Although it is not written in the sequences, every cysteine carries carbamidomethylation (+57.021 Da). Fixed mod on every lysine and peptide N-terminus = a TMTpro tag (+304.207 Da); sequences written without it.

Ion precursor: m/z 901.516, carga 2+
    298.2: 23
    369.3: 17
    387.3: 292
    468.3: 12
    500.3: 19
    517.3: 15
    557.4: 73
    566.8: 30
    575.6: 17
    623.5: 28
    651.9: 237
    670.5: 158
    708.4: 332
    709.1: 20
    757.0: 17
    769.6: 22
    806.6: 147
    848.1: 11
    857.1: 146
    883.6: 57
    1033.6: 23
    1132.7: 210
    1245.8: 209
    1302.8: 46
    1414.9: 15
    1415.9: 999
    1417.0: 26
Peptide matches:
* VSGEQDLVLGLPVTA (90%)
Chemical formula: C74[13C]7H137N17[15N]2O26 | Share of listed intensity explained: 65% | Bonds covered: 5 of 14 | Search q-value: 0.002 | Precursor neutral mass: 1801.017 Da
Fragment assignments: y4 = 387.3, y5 = 500.3, y6 = 557.4, y7 = 670.5, y8 = 769.6, b7 = 1033.6, b8 = 1132.7, b9 = 1245.8, b10 = 1302.8, b11 = 1415.9, y4-H2O = 369.3, b11+i = 1417.0

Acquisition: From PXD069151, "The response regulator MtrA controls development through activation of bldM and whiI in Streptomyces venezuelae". Taxon: Streptomyces venezuelae. The sample: strain: NRRL B-65442; material: mycelium from agar colonies; time: 5 days; mixed channels: wild type and mtrA deletion, each on MYM agar and R2YE agar; genome: NZ_CP018074.1. Peptides were generated by digestion with trypsin. Fragmentation by CID; spectra measured on Orbitrap Eclipse. Fragment m/z values are accurate only to about 0.5.